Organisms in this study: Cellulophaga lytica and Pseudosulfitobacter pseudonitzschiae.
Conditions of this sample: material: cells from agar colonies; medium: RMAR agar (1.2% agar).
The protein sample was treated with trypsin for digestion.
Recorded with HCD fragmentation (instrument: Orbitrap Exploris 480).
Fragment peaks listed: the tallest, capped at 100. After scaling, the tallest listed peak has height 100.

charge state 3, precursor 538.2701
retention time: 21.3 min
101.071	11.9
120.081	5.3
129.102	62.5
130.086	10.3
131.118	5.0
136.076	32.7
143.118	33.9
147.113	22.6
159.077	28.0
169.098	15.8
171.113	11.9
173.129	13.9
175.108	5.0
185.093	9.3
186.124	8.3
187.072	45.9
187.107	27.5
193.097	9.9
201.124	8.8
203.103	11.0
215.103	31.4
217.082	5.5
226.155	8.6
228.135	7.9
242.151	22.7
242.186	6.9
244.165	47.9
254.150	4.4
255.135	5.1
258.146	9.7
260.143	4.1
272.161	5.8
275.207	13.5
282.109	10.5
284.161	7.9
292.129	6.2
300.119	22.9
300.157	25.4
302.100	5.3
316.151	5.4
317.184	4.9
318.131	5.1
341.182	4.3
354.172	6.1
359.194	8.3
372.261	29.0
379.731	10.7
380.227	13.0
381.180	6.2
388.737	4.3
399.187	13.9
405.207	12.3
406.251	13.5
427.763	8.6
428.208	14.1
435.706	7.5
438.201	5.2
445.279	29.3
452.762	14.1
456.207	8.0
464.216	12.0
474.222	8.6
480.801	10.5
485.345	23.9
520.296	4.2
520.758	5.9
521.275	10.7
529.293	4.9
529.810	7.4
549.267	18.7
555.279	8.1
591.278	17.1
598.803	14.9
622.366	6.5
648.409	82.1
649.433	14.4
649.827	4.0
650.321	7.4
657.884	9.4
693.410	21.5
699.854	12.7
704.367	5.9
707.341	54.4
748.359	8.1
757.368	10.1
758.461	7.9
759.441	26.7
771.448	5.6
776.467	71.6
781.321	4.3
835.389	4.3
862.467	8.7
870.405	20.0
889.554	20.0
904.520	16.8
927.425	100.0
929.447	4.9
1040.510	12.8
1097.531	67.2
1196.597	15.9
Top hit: VDTTVGIGYGEDMKK (confident)
Molecular formula: C69H113N17O25S
Monoisotopic mass: 1611.7814 Da
Precursor mass error: +4.4 ppm
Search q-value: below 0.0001
Protein match: MscS Mechanosensitive ion channel (Celly_0147, F0RG22)
Observed mass: 1611.788 Da
Annotated peaks: 147.113 -> y1 | 275.207 -> y2 | 406.251 -> y3 | 521.275 -> y4 | 650.321 -> y5 | 707.341 -> y6 | 354.172 -> y6++ | 870.405 -> y7 | 435.706 -> y7++ | 927.425 -> y8 | 464.216 -> y8++ | 1040.510 -> y9 | 520.758 -> y9++ | 1097.531 -> y10 | 549.267 -> y10++ | 1196.597 -> y11 | 598.803 -> y11++ | 699.854 -> y13++ | 757.368 -> y14++ | 215.103 -> b2 | 316.151 -> b3 | 129.102 -> y1-H2O | 130.086 -> y1-NH3 | 748.359 -> y14-H2O++ | 399.187 -> b4-H2O | 555.279 -> b6-H2O | 187.107 -> a2 | 228.135 -> GIG internal | 258.146 -> TVG internal | 300.119 -> DTT-H2O internal | 302.100 -> GED internal | 318.131 -> DTT internal | 359.194 -> TTVG internal | 136.076 -> Imm-Y